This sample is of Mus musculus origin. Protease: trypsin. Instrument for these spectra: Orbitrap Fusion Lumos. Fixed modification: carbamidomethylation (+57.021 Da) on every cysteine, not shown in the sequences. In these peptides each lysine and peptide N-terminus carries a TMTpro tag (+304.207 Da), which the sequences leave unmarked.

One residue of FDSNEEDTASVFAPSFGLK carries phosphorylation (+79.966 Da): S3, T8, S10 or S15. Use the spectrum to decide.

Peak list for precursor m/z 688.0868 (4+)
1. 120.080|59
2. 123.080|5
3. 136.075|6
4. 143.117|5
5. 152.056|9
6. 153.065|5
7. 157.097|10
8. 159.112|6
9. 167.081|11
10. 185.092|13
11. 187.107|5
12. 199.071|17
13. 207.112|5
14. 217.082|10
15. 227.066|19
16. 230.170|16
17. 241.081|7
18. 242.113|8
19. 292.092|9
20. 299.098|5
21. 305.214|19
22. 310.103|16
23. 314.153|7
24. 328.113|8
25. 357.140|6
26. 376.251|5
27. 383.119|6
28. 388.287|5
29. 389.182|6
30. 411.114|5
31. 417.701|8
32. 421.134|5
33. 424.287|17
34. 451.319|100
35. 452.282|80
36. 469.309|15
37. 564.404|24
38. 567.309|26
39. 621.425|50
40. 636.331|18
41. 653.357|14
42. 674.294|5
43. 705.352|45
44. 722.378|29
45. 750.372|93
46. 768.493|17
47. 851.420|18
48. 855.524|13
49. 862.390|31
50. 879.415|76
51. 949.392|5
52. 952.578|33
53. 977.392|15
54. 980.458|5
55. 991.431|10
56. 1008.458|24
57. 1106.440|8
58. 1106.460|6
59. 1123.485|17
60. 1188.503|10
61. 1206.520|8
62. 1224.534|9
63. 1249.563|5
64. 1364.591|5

The site is S3, that is, FDS[+79.9663]NEEDTASVFAPSFGLK. Placement on S3 fits b5 at 977.392 and b6 at 1106.440; placement on T8 does not. Putting the modification on S3 matches b5 at 977.392 and b6 at 1106.440; putting it on S10 does not. The signal assigned to y5 at 855.524, y6 at 952.578 and b5 at 977.392 is compatible with S3 and not with S15.

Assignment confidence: 0.99
Annotation:
120.080 immonium F
157.097 internal PS-CO
159.112 internal SV-CO
167.081 internal PS-H2O
185.092 internal PS
187.107 internal SV
199.071 internal DT-H2O
217.082 internal DT
305.214 cleaved tag
389.182 internal PSFG
424.287 a1
451.319 y1
452.282 b1
564.404 y2
567.309 b2
621.425 y3
636.331 b3-H3PO4
750.372 b4-H3PO4
768.493 y4
855.524 y5
879.415 b5-H3PO4
949.392 a5
952.578 y6
977.392 b5
1008.458 b6-H3PO4
1106.440 b6
1123.485 b7-H3PO4
1224.534 b8-H3PO4